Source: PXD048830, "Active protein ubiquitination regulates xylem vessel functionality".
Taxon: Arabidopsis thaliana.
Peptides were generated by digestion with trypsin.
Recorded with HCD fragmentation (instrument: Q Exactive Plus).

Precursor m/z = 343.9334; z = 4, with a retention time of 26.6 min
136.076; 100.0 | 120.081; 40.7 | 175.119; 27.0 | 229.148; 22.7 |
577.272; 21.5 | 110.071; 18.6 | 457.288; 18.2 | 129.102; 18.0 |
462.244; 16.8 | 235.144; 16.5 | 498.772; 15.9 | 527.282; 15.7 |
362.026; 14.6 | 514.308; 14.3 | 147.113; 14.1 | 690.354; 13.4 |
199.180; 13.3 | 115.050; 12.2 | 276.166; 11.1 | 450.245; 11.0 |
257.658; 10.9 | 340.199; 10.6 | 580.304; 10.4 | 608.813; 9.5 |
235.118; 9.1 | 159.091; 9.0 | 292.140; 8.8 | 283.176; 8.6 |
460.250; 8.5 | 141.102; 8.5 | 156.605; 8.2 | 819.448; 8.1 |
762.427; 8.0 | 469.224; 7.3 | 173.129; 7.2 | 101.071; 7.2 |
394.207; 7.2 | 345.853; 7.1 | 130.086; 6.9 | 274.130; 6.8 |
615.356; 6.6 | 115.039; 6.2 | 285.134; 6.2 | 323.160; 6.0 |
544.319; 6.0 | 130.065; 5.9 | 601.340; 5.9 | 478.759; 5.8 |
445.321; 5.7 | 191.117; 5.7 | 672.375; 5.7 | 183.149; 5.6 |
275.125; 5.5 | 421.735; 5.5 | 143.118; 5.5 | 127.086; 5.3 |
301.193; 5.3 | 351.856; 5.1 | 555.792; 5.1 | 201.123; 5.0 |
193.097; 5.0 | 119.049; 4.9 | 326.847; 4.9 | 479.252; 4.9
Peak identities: y1+ +R (175.12); y3+ +PK(gg) (514.31); y3++ (257.66); y4+ +S (601.34); y5+ +A (672.38); y6+ +F (819.45); y7++ +H (478.76); y8++ +P (527.28); y8+++ (351.86); y9++ +G (555.79); a2+ (235.14); internal-GPH (292.14); imm(H) (110.07); imm(F) (120.08); imm(Y) (136.08)
Proposed sequence: VYGPHFASPK(gg)R (prob. 0.99)
Modified residues: a diglycine remnant of ubiquitin on K10
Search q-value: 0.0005
Source protein: Glutathione S-transferase F9 (GSTF9, O80852)
Taxon: Arabidopsis thaliana
Observed mass: 1371.704 Da
Order not shown by the fragments: V1-Y2, P9-K10